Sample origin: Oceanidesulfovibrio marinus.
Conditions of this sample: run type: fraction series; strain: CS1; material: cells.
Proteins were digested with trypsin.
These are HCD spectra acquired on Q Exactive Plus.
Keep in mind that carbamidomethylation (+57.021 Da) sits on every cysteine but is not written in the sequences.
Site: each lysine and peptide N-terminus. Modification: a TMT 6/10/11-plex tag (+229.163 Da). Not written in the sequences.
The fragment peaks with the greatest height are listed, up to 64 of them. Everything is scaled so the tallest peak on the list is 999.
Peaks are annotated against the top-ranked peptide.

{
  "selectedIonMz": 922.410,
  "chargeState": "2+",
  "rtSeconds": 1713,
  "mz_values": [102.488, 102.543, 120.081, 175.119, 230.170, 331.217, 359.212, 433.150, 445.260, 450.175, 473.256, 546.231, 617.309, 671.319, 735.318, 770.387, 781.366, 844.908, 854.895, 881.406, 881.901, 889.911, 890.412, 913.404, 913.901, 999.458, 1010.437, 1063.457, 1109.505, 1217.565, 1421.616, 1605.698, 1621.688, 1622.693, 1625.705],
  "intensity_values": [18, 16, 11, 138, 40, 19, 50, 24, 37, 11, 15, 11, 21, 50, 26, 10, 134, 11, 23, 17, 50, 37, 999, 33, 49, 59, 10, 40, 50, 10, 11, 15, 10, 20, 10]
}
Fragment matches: y1 +R = 175.119, y3 +CD = 450.175, y6 +AFL = 781.366, y8 +ND = 1010.437, y9 +V = 1109.505, b1 +E = 359.212, b2 +N = 473.256, b4 +M(ox)D = 735.318, b7 +VND = 1063.457, y3-NH3 = 433.150, y4-NH3 = 546.231, y12-CH4SO = 1421.616, b4-CH4SO = 671.319, b5-CH4SO = 770.387, b7-CH4SO = 999.458, b9-CH4SO = 1217.565, b12-CH4SO = 1605.698, a1 = 331.217, a2 = 445.260, parent-CH4SO^2 = 890.412, parent-H2O^2 = 913.404, parent-NH3^2 = 913.901, immonium F = 120.081, tag ion = 230.170
Peptide call: ENM(ox)DVNDAFLCDR (confidence 99%)
Modified residues: oxidation on M3; Elemental formula: C72[13C]4H119N20[15N]O28S2; Calculated mass: 1842.8079 Da; Matched intensity: 89%; Bonds covered: 7 of 12; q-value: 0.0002; From protein: NADH-quinone oxidoreductase (nuoG, A0ABX6NFY8); Neutral mass: 1842.805 Da; Residues whose order the peaks leave open: M3-D4, N6-D7, A8-L10, C11-D12